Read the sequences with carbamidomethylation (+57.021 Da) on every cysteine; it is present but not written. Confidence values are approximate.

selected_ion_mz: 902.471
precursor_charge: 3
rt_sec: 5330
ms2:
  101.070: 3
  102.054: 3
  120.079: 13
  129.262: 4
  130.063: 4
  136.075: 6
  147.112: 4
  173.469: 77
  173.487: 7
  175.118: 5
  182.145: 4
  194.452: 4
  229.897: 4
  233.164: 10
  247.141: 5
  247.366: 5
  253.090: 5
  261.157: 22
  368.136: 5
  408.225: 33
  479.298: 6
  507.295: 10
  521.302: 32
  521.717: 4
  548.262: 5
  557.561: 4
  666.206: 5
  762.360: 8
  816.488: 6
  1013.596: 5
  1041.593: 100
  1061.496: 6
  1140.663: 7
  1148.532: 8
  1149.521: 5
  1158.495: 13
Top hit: IFFVPAAGGTEAM[Oxidation]EQVPGAQTSIVLR (confidence 0.90)
Molecular formula: C121H193N31O37S; Calculated mass: 2704.3894 Da; Matched intensity: 57%; Cleavages seen: 7 of 25
Matched peaks: immonium Q (101.070), immonium E (102.054), immonium F (120.079), y1 (175.118), a2 (233.164), internal FV (247.141), b2 (261.157), b3 (408.225), a4 (479.298), b4 (507.295), y10++ (521.302), y7 (816.488), y10 (1041.593), y11 (1140.663)

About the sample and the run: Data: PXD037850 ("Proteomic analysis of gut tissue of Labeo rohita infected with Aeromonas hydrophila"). The sample under study is from Labeo rohita. Experimental condition: material: intestine tissue; treatment: vehicle (PBS injection); time: 48 hours post infection. Digestion protease: trypsin. Run on Orbitrap Fusion, fragmented with HCD.